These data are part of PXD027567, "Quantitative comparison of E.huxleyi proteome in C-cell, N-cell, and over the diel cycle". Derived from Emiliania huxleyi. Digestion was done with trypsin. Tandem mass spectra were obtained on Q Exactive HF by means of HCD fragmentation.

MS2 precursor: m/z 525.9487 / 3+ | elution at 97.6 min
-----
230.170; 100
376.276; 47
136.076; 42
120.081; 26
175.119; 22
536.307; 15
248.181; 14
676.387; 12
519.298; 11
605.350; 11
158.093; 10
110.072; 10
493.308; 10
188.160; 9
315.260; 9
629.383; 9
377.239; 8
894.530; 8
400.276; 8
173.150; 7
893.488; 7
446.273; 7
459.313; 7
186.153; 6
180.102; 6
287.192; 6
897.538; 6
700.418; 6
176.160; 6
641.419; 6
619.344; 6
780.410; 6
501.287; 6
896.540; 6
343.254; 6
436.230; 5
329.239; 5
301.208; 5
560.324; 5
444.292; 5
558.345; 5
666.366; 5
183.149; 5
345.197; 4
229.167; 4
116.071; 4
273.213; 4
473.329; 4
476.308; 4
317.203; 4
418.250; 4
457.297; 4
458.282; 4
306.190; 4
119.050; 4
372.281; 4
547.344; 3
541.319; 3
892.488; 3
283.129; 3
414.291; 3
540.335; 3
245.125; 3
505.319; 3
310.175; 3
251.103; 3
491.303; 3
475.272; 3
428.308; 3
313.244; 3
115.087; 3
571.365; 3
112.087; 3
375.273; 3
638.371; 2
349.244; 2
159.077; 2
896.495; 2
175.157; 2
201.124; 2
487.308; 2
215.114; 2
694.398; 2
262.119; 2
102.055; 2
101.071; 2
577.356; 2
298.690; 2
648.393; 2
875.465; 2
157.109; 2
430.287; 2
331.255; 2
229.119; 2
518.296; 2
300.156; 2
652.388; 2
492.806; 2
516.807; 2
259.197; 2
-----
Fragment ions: y1 376.276; y2 536.307; b1 317.203; b2 418.250; b3 519.298; b4 666.366; b5 780.410; b6 893.488; y2-H2O 518.296; y3-CH4SO 619.344; b3-H2O 501.287; a3 491.303; a4 638.371; imm. F 120.081; whole tag 230.170
Best hit: [TMT6plex]-STTFNIM[Oxidation]C[Carbamidomethyl]K[TMT6plex] 99%
Modified residues: a TMT 6/10/11-plex tag on the N-terminus, oxidation on M7, carbamidomethylation on C8 and a TMT 6/10/11-plex tag on K9
Formula: C62[13C]8H116N14[15N]2O20S2
Monoisotopic mass: 1574.8202 Da
Precursor error: +2.6 ppm
Cleavages seen: 8 of 8
Neutral mass: 1574.824 Da
Order not fixed by the main ion series: none